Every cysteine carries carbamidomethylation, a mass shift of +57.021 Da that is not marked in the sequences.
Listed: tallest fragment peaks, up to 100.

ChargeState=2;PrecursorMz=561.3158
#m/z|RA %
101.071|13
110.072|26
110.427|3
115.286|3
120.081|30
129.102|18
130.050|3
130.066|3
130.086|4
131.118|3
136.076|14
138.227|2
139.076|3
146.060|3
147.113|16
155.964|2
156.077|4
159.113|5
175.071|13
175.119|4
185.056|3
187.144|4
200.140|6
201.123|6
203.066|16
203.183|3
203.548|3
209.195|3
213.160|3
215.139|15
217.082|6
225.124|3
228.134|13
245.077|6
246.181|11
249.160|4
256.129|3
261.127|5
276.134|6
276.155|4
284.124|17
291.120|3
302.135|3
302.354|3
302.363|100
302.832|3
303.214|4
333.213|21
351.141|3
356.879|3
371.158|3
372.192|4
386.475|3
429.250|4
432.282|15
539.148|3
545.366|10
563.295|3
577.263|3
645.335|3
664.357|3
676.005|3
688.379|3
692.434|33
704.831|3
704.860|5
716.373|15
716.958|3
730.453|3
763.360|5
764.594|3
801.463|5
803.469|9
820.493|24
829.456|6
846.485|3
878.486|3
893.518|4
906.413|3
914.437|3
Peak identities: 147.113 is y1 | 246.181 is y2 | 333.213 is y3 | 432.282 is y4 | 545.366 is y5 | 692.434 is y6 | 820.493 is y7 | 203.066 is b2 | 302.135 is b3 | 577.263 is b5 | 129.102 is y1-H2O | 130.086 is y1-NH3 | 803.469 is y7-NH3 | 185.056 is b2-H2O | 284.124 is b3-H2O | 175.071 is a2 | 101.071 is Imm-Q | 120.081 is Imm-F
Likeliest peptide: DSVQFLVSVK [confident]
Elemental formula: C51H84N12O16
Calculated monoisotopic mass: 1120.6128 Da
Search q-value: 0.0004
Order not shown by the fragments: D1-S2

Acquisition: Sample species: Legionella pneumophila. The proteins had been digested by trypsin. The fragmentation method was HCD, and the measurements were made on Q Exactive.